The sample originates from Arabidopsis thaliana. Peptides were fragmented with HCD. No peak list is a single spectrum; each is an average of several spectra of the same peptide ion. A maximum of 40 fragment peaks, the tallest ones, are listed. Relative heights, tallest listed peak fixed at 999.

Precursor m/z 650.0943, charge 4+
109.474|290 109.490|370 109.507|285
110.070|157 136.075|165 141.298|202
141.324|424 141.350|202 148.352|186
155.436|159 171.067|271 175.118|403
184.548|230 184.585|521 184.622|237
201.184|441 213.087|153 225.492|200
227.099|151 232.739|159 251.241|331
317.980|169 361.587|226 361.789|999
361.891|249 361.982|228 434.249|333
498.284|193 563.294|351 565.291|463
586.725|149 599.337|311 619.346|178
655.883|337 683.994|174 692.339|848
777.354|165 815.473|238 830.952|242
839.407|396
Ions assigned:
y1 +R: 175.118
y5: 619.346
y7 +PV: 815.473
y10^2 +PER: 599.337
y11^2 +I: 655.883
b1 +[iTRAQ8plex]-E: 434.249
b2 +E: 563.294
b3 +E: 692.339
b4 +F: 839.407
Best hit: [iTRAQ8plex]-EEEFVFSDIPERPVPSLFR
Probability correct: 99%
Mods: an iTRAQ 8-plex tag on the N-terminus | Calculated mass: 2596.3480 Da | Matched intensity: 29% | Cleavages seen: 9 of 18 | Organism: Arabidopsis thaliana | Order not shown by the fragments: V5-D8, P10-R12, P13-V14, P15-F18